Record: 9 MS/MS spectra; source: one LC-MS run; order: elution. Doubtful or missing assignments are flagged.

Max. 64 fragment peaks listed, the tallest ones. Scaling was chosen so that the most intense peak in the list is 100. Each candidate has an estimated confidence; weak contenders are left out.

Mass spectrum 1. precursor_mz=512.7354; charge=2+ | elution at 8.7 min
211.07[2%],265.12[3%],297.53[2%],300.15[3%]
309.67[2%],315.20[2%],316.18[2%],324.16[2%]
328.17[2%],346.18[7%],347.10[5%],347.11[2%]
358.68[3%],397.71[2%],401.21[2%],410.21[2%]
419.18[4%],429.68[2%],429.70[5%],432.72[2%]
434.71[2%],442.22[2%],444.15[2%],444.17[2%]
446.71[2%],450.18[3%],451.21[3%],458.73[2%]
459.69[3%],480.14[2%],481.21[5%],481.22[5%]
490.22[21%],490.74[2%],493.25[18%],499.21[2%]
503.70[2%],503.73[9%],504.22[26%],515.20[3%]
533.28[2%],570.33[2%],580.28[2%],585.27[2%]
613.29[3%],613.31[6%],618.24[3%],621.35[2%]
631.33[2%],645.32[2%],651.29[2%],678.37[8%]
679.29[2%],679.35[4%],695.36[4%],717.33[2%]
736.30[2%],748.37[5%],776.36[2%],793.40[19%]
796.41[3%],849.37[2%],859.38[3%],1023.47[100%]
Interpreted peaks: 346.18 (y3+ +GNR), 493.25 (y4+ +F), 678.37 (y5+ +K[+57.0215]), 793.40 (y6+ +D), 432.72 (y7++ +A), 347.10 (b3+ +C[+57.0215]AD), 679.29 (b5+ +K[+57.0215]F), 736.30 (b6+ +G), 328.17 (y3-H2O+), 776.36 (y6-NH3+), 515.20 (b4-NH3+), 651.29 (a5+), 503.73 (precursor-H2O++), 504.22 (precursor-NH3++)
Putative IDs: {"C[+57.0215]ADK[+57.0215]FGNR": "75%"}

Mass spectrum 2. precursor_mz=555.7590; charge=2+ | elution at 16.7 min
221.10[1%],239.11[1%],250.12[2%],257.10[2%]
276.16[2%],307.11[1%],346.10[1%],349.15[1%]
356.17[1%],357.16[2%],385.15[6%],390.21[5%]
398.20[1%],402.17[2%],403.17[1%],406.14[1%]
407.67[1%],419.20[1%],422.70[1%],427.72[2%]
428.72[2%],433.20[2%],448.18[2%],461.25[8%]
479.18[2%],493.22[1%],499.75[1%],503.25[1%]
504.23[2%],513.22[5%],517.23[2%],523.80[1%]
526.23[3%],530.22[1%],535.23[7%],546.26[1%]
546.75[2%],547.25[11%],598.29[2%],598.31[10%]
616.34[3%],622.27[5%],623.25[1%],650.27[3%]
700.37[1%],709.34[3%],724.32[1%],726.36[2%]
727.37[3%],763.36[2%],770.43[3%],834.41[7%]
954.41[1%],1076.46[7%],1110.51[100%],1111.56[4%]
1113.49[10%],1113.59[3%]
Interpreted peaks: 276.16 (y2+ +TR), 390.21 (y3+ +N), 461.25 (y4+ +A), 598.31 (y5+ +H), 726.36 (y6+ +Q), 427.72 (y7++ +Q), 257.10 (b2+ +C[+39.9949]L), 385.15 (b3+ +Q), 513.22 (b4+ +Q), 650.27 (b5+ +H), 709.34 (y6-NH3+), 419.20 (y7-NH3++), 357.16 (a3+), 622.27 (a5+), 546.75 (precursor-H2O++), 547.25 (precursor-NH3++), 1110.51 (precursor+)
Putative IDs: {"C[+39.9949]LQQHANTR": "75%"}

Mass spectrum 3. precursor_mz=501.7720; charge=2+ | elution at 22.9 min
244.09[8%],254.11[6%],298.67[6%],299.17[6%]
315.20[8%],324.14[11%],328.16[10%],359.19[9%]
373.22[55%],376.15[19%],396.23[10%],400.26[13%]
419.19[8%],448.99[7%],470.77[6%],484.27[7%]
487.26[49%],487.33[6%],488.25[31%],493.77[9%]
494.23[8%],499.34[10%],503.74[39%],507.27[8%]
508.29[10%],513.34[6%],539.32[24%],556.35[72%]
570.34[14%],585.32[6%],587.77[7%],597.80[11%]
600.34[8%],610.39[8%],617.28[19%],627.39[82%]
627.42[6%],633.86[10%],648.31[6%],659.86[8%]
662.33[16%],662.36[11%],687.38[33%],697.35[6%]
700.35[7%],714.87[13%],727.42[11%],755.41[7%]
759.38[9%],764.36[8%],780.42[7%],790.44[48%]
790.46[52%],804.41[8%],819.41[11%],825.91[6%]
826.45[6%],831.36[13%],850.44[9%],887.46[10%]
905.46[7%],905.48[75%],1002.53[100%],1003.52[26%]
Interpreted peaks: 400.26 (y3+ +RPK), 499.34 (y4+ +V), 556.35 (y5+ +G), 627.39 (y6+ +A), 790.46 (y7+ +Y), 905.48 (y8+ +D), 376.15 (b3+ +PDY), 759.38 (b7+), 539.32 (y5-NH3+), 887.46 (y8-H2O+), 1002.53 (precursor+)
Putative IDs: {"PDYAGVRPK": "99%"}

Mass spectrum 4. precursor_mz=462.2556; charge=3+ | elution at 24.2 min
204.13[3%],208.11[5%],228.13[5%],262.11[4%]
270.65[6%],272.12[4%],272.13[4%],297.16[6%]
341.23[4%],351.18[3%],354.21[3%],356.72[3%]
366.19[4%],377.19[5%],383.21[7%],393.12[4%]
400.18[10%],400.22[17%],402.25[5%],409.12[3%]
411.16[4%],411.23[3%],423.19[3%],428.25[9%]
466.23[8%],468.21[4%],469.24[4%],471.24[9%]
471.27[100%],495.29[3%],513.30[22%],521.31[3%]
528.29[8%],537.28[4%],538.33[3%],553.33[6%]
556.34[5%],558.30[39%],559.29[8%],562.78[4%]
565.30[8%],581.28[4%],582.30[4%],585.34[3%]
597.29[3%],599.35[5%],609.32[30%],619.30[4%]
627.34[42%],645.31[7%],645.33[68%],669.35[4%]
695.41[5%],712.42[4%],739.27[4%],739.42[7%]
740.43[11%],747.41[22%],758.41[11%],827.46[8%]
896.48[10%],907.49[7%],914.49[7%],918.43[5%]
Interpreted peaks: 471.27 (y5+), 558.30 (y6+ +S), 645.33 (y7+ +S), 758.41 (y8+ +L), 400.22 (b4+), 513.30 (b5+ +L), 627.34 (b6+ +N), 740.43 (b7+ +L), 827.46 (b8+ +S), 914.49 (b9+ +S), 270.65 (y6-H2O++), 495.29 (b5-H2O+), 896.48 (b9-H2O+), 599.35 (a6+), 228.13 (LN internal), 272.12 (VGD internal), 297.16 (PAGA internal), 400.18 (GDLN internal), 428.25 (LNLS internal)
Putative IDs: {"KVGDLNLSSPAGAR": "90%"}

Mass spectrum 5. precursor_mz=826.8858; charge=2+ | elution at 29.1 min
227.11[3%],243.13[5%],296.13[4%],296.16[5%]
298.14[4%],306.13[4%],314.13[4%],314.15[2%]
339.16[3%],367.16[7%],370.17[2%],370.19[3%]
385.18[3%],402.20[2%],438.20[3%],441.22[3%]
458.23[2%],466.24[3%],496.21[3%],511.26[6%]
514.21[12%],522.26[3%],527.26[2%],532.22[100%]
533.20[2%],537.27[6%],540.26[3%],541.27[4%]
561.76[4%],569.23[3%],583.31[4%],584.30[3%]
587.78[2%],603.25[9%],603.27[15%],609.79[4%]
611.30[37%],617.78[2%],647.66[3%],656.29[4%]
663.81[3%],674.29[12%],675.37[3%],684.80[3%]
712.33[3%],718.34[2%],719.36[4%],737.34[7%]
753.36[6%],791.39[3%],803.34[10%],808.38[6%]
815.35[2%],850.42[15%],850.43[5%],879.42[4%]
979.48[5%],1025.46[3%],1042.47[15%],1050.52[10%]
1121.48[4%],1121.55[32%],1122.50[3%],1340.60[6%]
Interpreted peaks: 306.13 (y3+ +SAE), 532.22 (y5+ +PE), 603.27 (y6+ +A), 674.29 (y7+ +A), 803.34 (y8+ +E), 1042.47 (y11+ +PAA), 243.13 (b2+ +EL), 540.26 (b5+ +APE), 611.30 (b6+ +A), 850.43 (b9+ +PAA), 979.48 (b10+ +E), 1050.52 (b11+ +A), 1121.55 (b12+ +A), 514.21 (y5-H2O+), 656.29 (y7-H2O+), 296.16 (b3-H2O+), 522.26 (b5-H2O+), 583.31 (a6+), 298.14 (APE internal), 537.27 (PEAPAA internal)
Putative IDs: {"ELAPEAPAAEAAPESAE": "99%"}

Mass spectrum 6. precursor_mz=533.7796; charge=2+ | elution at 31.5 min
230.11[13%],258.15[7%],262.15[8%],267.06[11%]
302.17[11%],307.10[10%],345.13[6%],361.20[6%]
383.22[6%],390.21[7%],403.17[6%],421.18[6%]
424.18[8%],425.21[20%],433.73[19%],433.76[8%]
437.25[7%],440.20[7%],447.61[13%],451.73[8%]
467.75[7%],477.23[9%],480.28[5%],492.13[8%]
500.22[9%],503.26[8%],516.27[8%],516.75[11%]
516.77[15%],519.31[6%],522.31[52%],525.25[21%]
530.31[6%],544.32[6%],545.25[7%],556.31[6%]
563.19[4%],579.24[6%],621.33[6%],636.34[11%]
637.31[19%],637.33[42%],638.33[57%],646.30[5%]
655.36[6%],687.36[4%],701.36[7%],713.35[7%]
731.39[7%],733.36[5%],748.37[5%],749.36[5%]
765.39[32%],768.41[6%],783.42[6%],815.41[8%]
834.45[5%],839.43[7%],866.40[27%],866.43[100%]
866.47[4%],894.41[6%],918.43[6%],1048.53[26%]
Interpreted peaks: 262.15 (y2+ +SR), 522.31 (y4+ +FI), 637.33 (y5+ +D), 765.39 (y6+ +Q), 866.43 (y7+ +T), 433.73 (y7++), 302.17 (b3+ +SIT), 545.25 (b5+ +QD), 748.37 (y6-NH3+), 425.21 (y7-NH3++)
Putative IDs: {"SITQDFISR": "99%"}

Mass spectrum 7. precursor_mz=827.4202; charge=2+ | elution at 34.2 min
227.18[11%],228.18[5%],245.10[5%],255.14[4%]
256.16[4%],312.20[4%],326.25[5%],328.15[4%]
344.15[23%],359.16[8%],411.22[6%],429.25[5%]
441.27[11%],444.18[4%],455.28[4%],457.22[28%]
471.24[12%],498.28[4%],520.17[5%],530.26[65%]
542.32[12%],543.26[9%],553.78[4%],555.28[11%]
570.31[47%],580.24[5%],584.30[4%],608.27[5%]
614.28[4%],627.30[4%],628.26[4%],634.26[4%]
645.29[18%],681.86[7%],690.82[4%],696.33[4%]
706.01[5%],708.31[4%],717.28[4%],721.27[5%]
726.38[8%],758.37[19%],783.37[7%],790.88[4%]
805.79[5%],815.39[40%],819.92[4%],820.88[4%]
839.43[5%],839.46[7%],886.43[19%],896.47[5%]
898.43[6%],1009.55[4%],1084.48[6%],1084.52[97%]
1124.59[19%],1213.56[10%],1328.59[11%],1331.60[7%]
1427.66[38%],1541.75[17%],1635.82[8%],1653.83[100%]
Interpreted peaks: 530.26 (y4+), 645.29 (y5+ +D), 758.37 (y6+ +L), 815.39 (y7+ +G), 886.43 (y8+ +A), 1084.52 (y10+ +PT), 1213.56 (y11+ +E), 1328.59 (y12+ +D), 1427.66 (y13+ +V), 227.18 (b2+ +II), 326.25 (b3+ +V), 441.27 (b4+ +D), 570.31 (b5+ +E), 839.46 (b8+ +PTA), 896.47 (b9+ +G), 1009.55 (b10+ +L), 1124.59 (b11+ +D), 628.26 (y5-NH3+), 542.32 (a5+), 1653.83 (precursor+), 328.15 (EPT internal), 344.15 (VDE internal), 555.28 (PTAGLD internal)
Putative IDs: {"IIVDEPTAGLDPEER": "99%"}

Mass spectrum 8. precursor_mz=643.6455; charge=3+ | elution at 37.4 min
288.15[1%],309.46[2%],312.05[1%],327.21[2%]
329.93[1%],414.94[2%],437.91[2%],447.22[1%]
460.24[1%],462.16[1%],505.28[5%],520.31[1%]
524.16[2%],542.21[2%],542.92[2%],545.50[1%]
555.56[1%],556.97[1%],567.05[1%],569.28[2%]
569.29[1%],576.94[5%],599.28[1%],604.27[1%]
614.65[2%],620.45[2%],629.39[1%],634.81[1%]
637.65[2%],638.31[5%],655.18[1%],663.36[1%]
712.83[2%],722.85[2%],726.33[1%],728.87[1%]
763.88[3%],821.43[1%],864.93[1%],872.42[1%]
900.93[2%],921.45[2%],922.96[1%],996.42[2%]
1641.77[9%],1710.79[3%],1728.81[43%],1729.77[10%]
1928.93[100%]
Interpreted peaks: 505.28 (y5+), 763.88 (y15++), 1641.77 (y16+ +D), 1728.81 (y17+ +S), 576.94 (y17+++), 921.45 (y18++ +I), 996.42 (b10+), 712.83 (b14++), 1710.79 (y17-H2O+), 1928.93 (precursor+)
Putative IDs: {"SISDAAVKGEEVSIPGFGK with a calcium ion in place of two protons (+37.947 Da) (unlocalised)": "40%"}

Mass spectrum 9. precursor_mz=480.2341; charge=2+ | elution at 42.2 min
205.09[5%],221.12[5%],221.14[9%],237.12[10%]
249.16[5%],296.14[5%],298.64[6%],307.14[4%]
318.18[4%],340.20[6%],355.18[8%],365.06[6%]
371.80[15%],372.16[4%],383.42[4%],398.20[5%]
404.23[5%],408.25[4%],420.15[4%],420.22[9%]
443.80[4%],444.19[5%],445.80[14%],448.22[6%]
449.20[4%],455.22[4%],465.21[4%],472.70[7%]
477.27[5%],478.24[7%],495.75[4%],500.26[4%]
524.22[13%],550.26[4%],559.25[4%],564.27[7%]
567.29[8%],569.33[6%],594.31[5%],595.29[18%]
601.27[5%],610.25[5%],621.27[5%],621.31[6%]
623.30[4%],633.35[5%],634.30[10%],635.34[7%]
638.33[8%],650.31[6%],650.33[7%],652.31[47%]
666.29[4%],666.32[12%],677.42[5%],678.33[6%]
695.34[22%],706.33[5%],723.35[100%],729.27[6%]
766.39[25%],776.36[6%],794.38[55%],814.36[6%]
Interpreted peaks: 237.12 (y2+ +AF), 448.22 (b4+), 595.29 (b5+ +F), 652.31 (b6+ +G), 723.35 (b7+ +A), 794.38 (b8+ +A), 634.30 (b6-H2O+), 706.33 (b7-NH3+), 776.36 (b8-H2O+), 766.39 (a8+)
Putative IDs: {"KGDFFGAAF": "98%"}

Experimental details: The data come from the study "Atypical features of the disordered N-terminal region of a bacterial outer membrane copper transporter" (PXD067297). The sample comes from Caulobacter vibrioides NA1000. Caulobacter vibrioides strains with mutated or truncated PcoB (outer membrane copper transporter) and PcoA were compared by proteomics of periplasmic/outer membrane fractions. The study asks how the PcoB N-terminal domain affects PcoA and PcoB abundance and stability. The sample: strain: NA1000; medium: PYE. The proteins underwent trypsin digestion. Acquisition instrument: timsTOF Pro.